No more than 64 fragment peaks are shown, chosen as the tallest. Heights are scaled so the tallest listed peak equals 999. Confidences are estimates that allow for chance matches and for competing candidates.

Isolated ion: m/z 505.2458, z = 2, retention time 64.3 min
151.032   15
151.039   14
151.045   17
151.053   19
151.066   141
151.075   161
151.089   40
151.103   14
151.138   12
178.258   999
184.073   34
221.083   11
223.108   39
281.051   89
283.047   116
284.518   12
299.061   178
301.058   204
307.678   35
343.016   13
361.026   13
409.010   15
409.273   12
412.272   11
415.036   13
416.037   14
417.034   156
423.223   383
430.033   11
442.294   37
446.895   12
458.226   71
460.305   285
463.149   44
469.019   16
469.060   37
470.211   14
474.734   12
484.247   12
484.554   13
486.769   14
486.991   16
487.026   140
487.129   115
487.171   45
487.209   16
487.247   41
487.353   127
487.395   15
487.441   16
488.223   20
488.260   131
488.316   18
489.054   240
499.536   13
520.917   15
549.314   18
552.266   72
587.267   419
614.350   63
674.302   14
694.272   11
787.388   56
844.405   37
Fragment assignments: y(2) +GF (223.108), y(4) +SL (423.223), y(5) +E (552.266), b(4) (458.226), b(5) +E (587.267), b(6) +S (674.302), b(7) +L (787.388), b(8) +G (844.405)
Best hit: SQIEESLGF
Certainty: 98%
Modifications: none
Elemental formula: C44H68N10O17
Calculated monoisotopic mass: 1008.4764 Da
Explained intensity: 22%
Backbone bonds with an ion: 5 of 8
Stretches of unproven order: S1-E4

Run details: The origin of the sample is Homo sapiens. Sample details: material: brain tumor tissue; clinical group: medulloblastoma; extract: HLA class I immunoprecipitation (W6/32). No digest: the peptides were measured without adding a protease. Spectra were acquired by CID fragmentation; the instrument was Orbitrap Fusion Lumos.